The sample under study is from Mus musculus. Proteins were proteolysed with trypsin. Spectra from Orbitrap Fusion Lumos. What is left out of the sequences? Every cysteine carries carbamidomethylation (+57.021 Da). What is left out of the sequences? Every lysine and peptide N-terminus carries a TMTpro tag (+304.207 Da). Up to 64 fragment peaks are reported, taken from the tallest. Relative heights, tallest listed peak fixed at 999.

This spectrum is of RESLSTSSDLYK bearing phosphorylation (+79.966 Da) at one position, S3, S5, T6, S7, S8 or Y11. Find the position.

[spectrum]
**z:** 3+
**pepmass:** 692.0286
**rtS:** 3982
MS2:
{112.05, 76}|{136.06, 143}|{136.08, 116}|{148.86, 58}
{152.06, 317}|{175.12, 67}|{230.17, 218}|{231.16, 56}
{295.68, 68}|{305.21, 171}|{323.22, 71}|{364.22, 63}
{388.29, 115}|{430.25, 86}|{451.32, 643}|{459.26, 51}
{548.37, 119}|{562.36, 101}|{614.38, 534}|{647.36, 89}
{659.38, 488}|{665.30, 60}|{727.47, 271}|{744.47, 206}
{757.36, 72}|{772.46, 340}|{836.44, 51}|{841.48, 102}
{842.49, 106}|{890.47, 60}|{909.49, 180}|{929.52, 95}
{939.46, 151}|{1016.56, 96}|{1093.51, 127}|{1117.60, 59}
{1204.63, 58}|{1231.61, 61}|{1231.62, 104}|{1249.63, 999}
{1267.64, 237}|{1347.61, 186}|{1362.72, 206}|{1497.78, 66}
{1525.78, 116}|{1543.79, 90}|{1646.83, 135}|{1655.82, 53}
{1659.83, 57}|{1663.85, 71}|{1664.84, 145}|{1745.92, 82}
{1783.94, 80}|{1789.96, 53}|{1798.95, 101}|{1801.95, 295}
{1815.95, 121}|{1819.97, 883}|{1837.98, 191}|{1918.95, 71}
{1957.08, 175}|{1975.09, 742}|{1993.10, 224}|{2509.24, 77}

It sits on S3: RES(ph)LSTSSDLYK. The modification must be on S3, not on S5, to fit b3 at 757.36 and y8 at 1204.63. Checked against b3 at 757.36, y7 at 1117.60 and y8 at 1204.63: S3 fits, no fit for T6. For b3 at 757.36, y6 at 1016.56 and y7 at 1117.60, S3 gives a match and placement on S7 gives none.

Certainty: firm
Peaks accounted for:
451.32	y1 +K
614.38	y2 +Y
727.47	y3 +L
842.49	y4 +D
929.52	y5 +S
1016.56	y6 +S
1117.60	y7 +T
1204.63	y8 +S
231.16	b1++ +R
295.68	b2++ +E
757.36	b3 +S(ph)
1347.61	b9
772.46	b4-H3PO4
939.46	b5-H2O
430.25	b5-H3PO4++
1249.63	b9-H3PO4
665.30	b9-H2O++
1362.72	b10-H3PO4
1525.78	b11-H3PO4
562.36	a2
136.08	Y immonium
305.21	tag ion